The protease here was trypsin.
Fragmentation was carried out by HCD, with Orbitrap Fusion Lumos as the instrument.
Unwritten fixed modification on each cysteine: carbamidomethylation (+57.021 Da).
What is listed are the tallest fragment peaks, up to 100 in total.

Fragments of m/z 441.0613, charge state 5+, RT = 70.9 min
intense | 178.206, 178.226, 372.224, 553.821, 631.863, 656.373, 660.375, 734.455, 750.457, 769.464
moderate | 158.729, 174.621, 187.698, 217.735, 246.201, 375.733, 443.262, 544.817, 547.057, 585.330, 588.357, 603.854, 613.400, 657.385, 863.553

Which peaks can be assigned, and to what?
372.22,y4
613.40,y6
750.46,y7
375.73,y7^2
863.55,y8
553.82,y10^2
631.86,y12^2
660.38,y13^2
443.26,b3
585.33,b5
656.37,b6
769.46,b7
544.82,y10-H2O^2

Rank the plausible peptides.
SK(+114.04)LAAAILGGVDQIHIKPGAK [confident]